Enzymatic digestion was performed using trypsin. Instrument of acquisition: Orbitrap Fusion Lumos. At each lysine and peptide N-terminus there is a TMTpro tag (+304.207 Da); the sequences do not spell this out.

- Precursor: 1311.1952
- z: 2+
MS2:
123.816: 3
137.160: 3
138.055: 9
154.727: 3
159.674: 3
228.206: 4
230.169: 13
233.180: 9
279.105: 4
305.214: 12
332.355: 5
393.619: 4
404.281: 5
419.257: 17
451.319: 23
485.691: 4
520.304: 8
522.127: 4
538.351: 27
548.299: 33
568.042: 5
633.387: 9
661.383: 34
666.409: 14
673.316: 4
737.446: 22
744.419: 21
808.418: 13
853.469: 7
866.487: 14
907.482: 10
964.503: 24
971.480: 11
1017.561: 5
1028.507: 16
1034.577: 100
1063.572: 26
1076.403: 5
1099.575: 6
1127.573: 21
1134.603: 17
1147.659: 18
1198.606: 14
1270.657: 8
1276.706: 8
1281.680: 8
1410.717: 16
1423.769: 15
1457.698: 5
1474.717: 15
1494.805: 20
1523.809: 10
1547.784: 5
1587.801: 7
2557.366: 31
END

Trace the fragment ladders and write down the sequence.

With m/z 1311.1952 and charge 2+, the precursor has a neutral mass of 2620.376 Da.

Start at 19.018 (water plus a proton) and follow the y series from the C-terminus:
y1 451.319: +432.301 = K(+304.21)
y2 538.351: +87.032 = S
y3 666.409: +128.058 = Q
y4 737.446: +71.037 = A
y5 866.487: +129.041 = E
y7 1034.577: +168.090 = maybe A + P; order not shown
y8 1147.659: +113.082 = L/I
y9 1276.706: +129.047 = E
y10 1423.769: +147.063 = F
y11 1494.805: +71.036 = A
Delta (MH+ - last y): 1126.58 = an open gap

Here is the b series, read from the N-terminus and starting from a proton (1.007):
b1 419.257: +418.250 = N with the terminal +304.21
b2 548.299: +129.042 = E
b3 661.383: +113.084 = L/I
b4 808.418: +147.035 = M(+15.99)
b5 971.480: +163.062 = Y
b6 1028.507: +57.027 = G
b7 1127.573: +99.066 = V
b8 1198.606: +71.033 = A
b10 1474.717: +276.111 = maybe E + F; order not shown
b11 1587.801: +113.084 = L/I

Putting the steps together: NELM[Oxidation]YGVAFEL[168.090]EAQSK. This is not a full sequence. L stands for leucine or isoleucine, which have the same mass.

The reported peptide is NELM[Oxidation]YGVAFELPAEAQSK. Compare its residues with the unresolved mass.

The gap of 168.090 is PA, calculated 168.090.
The whole peptide comes to 2620.370 Da, against 2620.376 measured.

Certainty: near certain
Annotation:
intact tag	305.214
b1	419.257
y1	451.319
a2	520.304
y2	538.351
b2	548.299
a3	633.387
b3	661.383
y3	666.409
y4	737.446
b4-CH4SO	744.419
b4	808.418
y5	866.487
y14^2	907.482
b6-CH4SO	964.503
b5	971.480
y7-NH3	1017.561
b6	1028.507
y7	1034.577
b7-CH4SO	1063.572
a7	1099.575
b7	1127.573
b8-CH4SO	1134.603
y8	1147.659
b8	1198.606
y9	1276.706
b9-CH4SO	1281.680
b10-CH4SO	1410.717
y10	1423.769
b10-NH3	1457.698
b10	1474.717
y11	1494.805
b11-CH4SO	1523.809
b11	1587.801